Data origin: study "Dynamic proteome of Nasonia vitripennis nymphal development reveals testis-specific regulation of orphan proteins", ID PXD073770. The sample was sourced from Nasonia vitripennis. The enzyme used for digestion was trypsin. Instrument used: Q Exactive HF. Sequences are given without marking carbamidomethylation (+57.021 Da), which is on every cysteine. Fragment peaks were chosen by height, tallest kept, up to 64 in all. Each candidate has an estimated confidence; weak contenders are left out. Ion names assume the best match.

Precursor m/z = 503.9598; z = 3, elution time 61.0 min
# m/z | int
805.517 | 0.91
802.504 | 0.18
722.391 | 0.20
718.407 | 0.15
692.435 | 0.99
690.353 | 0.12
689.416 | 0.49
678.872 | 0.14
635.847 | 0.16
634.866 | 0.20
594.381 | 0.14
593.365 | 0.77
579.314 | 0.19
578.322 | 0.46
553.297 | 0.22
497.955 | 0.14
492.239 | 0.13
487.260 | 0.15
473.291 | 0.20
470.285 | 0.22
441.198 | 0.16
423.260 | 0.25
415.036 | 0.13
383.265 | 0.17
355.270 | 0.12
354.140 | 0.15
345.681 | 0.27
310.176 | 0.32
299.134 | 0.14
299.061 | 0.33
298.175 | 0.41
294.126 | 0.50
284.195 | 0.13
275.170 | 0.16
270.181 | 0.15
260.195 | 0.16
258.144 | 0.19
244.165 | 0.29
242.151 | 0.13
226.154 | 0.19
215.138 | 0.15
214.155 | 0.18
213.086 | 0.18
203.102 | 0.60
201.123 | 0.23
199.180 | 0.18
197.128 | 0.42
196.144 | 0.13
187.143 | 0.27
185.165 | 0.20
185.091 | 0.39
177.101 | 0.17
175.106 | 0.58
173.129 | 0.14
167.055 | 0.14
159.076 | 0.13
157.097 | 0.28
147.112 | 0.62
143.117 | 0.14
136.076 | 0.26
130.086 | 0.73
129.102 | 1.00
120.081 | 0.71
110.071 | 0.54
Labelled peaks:
110.07  imm. H
129.10  y_1-H2O
130.09  y_1-NH3
147.11  y_1
214.16  a_2
242.15  b_2
258.14  y_2-NH3
275.17  y_2
345.68  b_6-H2O^2
354.14  int SEH
470.29  y_8^2
497.96  p-H2O^3
553.30  b_5-H2O
578.32  y_10^2
634.87  y_11^2
689.42  y_6
690.35  b_6-H2O
802.50  y_7
Proposed sequence: QLLSEHITSILQK, 99%
Modified residues: none
Mass error: +0.9 ppm
Bonds covered: 7 of 12
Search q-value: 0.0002
Protein match: Cullin-4A (100119803, A0A7M7LJA9)
Location: 346-358
Protein's organism: Nasonia vitripennis